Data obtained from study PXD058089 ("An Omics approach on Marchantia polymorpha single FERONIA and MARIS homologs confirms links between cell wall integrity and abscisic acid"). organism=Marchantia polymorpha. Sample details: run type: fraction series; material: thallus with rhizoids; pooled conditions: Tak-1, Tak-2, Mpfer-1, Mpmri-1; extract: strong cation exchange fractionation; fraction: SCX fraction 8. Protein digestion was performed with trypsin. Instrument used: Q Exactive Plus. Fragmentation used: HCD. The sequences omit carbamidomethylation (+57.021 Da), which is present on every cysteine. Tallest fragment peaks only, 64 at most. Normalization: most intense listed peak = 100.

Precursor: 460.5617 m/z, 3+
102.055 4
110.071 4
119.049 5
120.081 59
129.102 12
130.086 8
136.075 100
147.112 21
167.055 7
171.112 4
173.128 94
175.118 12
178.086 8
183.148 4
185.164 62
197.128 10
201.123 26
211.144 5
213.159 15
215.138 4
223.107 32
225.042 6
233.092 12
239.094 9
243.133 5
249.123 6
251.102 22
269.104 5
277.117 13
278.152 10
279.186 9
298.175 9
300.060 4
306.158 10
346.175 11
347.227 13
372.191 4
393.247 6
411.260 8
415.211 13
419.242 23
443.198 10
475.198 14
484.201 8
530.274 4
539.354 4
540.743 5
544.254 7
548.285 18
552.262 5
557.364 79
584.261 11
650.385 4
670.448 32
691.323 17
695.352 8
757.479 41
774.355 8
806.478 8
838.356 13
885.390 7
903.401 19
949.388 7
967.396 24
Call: VLSIEM(ox)FEHMK
P(correct): 99%
Lower-ranked matches: none
Theoretical neutral mass: 1378.6625 Da
Share of listed intensity explained: 33%
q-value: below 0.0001
Protein match: (S)-coclaurine N-methyltransferase (AXG93_4461s1590, A0A176WPY3)
Protein's organism: Marchantia polymorpha
Precursor neutral mass: 1378.663 Da
Explained peaks: E immonium = 102.06; H immonium = 110.07; F immonium = 120.08; y1-H2O = 129.10; y1-NH3 = 130.09; y1 = 147.11; a2 = 185.16; b2 = 213.16; y2 = 278.15; y3 = 415.21; y7-H2O 2+ = 475.20; y7 2+ = 484.20; y8 2+ = 540.74; y4 = 544.25; y9-CH4SO 2+ = 552.26; y9 2+ = 584.26; y5 = 691.32; y6-CH4SO = 774.36; y6 = 838.36; y7-CH4SO = 903.40; y7-H2O = 949.39; y7 = 967.40
Likely interfering peptide: YSLPLSLK, charge 2, m/z 460.78; its peaks: b2 = 251.10; y3 = 347.23; y5 = 557.36; y6 = 670.45; y7 = 757.48